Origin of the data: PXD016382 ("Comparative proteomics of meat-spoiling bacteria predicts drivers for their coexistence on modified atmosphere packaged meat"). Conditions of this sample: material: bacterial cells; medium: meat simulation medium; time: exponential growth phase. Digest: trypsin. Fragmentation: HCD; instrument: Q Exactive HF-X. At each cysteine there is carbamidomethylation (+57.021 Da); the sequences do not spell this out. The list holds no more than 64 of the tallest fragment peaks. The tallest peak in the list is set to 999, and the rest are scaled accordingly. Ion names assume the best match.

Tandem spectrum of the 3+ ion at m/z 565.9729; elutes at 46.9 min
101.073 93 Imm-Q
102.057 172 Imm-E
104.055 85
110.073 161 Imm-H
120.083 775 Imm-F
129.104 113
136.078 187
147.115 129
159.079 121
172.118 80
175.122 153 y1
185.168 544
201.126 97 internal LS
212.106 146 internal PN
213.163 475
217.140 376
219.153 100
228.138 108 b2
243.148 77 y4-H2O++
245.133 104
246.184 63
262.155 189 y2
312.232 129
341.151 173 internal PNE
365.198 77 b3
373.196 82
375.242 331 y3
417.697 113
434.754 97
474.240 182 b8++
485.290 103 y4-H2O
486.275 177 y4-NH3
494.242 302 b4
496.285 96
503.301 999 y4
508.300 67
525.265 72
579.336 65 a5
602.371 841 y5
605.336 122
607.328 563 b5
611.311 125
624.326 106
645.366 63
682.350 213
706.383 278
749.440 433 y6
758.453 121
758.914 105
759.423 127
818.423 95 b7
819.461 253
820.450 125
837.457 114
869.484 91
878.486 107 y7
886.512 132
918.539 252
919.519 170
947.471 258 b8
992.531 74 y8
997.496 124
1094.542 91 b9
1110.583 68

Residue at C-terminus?
Arginine, R.

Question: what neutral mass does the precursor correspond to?
That works out to 1694.897 Da: (m/z − 1.00728) × 3.

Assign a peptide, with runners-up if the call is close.
LNHELPNEFVQLSR (99%)